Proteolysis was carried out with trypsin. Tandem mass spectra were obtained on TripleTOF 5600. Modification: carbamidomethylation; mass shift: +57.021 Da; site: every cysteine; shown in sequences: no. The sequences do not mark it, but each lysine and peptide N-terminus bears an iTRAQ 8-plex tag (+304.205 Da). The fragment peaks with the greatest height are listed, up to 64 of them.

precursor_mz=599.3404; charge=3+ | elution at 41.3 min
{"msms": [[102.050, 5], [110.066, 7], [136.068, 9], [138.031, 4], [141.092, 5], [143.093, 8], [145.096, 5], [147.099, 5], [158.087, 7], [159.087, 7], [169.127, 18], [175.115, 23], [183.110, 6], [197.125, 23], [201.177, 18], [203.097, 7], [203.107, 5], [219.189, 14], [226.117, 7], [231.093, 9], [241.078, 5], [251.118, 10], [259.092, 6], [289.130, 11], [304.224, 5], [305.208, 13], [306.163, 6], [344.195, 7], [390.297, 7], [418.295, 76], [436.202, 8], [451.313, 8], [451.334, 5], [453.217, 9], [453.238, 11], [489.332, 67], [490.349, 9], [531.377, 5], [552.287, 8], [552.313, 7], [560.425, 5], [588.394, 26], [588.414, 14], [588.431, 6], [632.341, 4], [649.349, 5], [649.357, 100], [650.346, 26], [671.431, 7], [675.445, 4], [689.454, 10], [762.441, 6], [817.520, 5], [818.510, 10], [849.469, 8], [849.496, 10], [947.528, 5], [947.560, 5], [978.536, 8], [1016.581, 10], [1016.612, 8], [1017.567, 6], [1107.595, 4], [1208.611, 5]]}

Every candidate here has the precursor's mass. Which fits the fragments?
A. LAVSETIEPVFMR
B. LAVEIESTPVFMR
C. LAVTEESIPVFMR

Answer: C, LAVTEESIPVFMR. Match counts for b and y ions: 8 for A, 7 for B and 11 for C.

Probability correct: 99%
Identified fragments: y2-NH3 289.130 | y2 306.163 | PVF internal 344.195 | a1 390.297 | b1 418.295 | y3-NH3 436.202 | b2 489.332 | y4 552.287 | b3 588.394 | y5 649.349 | b4-H2O 671.431 | b4 689.454 | y6 762.441 | y7 849.469 | b6 947.528 | y10 1208.611